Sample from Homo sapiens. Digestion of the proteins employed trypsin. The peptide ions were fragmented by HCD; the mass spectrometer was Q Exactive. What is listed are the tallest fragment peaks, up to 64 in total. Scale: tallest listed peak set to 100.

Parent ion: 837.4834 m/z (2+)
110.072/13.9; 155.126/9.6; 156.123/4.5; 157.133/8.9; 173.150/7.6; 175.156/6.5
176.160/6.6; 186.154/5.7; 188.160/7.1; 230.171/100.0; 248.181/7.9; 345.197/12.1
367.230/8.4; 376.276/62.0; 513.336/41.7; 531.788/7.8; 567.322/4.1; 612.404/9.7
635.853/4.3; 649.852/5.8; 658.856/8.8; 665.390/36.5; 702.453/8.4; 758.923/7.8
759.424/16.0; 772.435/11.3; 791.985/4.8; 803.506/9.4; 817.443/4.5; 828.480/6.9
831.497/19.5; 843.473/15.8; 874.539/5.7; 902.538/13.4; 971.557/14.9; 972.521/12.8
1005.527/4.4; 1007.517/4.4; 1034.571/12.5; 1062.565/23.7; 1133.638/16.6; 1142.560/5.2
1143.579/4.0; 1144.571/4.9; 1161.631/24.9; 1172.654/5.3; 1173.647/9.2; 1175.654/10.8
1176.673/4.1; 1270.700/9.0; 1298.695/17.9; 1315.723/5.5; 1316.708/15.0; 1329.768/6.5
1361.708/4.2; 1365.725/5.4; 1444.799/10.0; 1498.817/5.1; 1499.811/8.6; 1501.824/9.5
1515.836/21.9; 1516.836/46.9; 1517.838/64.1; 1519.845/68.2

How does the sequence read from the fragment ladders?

The neutral mass is 1672.952 Da for the 2+ precursor at m/z 837.4834.

Take water plus a proton (19.018) as the start and read the y series from the C-terminus:
y1 376.276: +357.258 = K(+229.16)
y2 513.336: +137.060 = H
y3 612.404: +99.068 = V
y4 772.435: +160.031 = C(+57.02)
y5 843.473: +71.038 = A
y6 972.521: +129.048 = E
y7 1329.768: +357.247 = K(+229.16)
From the last y ion up to MH+: 344.19 = D with the terminal +229.16

b series, read from the N-terminus, beginning at a proton (1.007):
b1 345.197: +344.190 = D with the terminal +229.16
b2 702.453: +357.256 = K(+229.16)
b3 831.497: +129.044 = E
b4 902.538: +71.041 = A
b5 1062.565: +160.027 = C(+57.02)
b6 1161.631: +99.066 = V
b7 1298.695: +137.064 = H
Subtracting water and the last b ion from MH+: 357.25 = K(+229.16)

The peptide [+229.1629]-DK[+229.1629]EAC[+57.0215]VHK[+229.1629] is the match, with a theoretical mass of 1672.954 Da.

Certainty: almost certain
Peak assignments:
Imm-H	110.072
whole tag	230.171
b1	345.197
y1	376.276
y2	513.336
b5^2+	531.788
y3	612.404
b7^2+	649.852
y7^2+	665.390
b2	702.453
y4	772.435
a3	803.506
p-H2O^2+	828.480
b3	831.497
y5	843.473
a4	874.539
b4	902.538
y6	972.521
a5	1034.571
b5	1062.565
a6	1133.638
b6	1161.631
a7	1270.700
b7	1298.695
y7	1329.768